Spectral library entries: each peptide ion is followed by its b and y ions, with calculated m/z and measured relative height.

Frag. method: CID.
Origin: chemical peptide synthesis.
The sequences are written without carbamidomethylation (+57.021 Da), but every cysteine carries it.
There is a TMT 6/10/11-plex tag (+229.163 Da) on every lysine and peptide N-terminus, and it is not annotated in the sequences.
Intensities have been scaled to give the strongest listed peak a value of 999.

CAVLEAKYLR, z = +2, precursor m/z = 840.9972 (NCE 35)
288.203	30	y2+
390.201	420	b1+
440.284	60	y5++
451.266	110	y3+
461.238	370	b2+
560.306	619	b3+
561.348	110	y7++
610.882	100	y8++
615.868	210	b7++
646.400	90	y9++
673.390	420	b4+
697.399	290	b8++
753.941	949	b9++
802.433	949	b5+
808.524	999	y4+
873.470	130	b6+
879.561	979	y5+
1008.604	290	y6+
1121.688	619	y7+
1220.756	360	y8+
1230.728	120	b7+
1291.794	519	y9+
1393.791	130	b8+
1506.875	549	b9+

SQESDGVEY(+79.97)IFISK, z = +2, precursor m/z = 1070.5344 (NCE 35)
317.202	20	b1+
376.276	240	y1+
445.261	90	b2+
463.308	220	y2+
574.303	120	b3+
576.392	110	y3+
604.812	20	y7++
654.346	20	y8++
661.335	60	b4+
682.857	10	y9++
723.460	210	y4+
740.370	40	y10++
776.362	999	b5+
783.886	30	y11++
833.384	90	b6+
836.544	100	y5+
848.408	40	y12++
912.437	60	y13++
932.452	150	b7+
1061.495	360	b8+
1079.574	70	y6+
1208.617	70	y7+
1304.525	70	b9+
1307.685	50	y8+
1364.706	759	y9+
1417.609	100	b10+
1479.733	70	y10+
1564.677	100	b11+
1566.765	130	y11+
1677.761	160	b12+
1695.808	10	y12+
1764.793	60	b13+

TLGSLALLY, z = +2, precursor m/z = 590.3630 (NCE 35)
295.165	285	y2+
408.249	71	y3+
444.302	428	b2+
501.323	143	b3+
772.477	214	b6+
885.561	999	b7+
998.645	143	b8+

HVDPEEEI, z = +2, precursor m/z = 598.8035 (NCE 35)
261.145	10	y2+
367.229	20	b1+
390.187	20	y3+
404.214	50	b5++
466.298	50	b2+
468.735	150	b6++
519.230	90	y4+
533.256	999	b7++
581.324	340	b3+
616.282	100	y5+
731.309	30	y6+
807.420	70	b5+
936.462	130	b6+
1065.505	20	b7+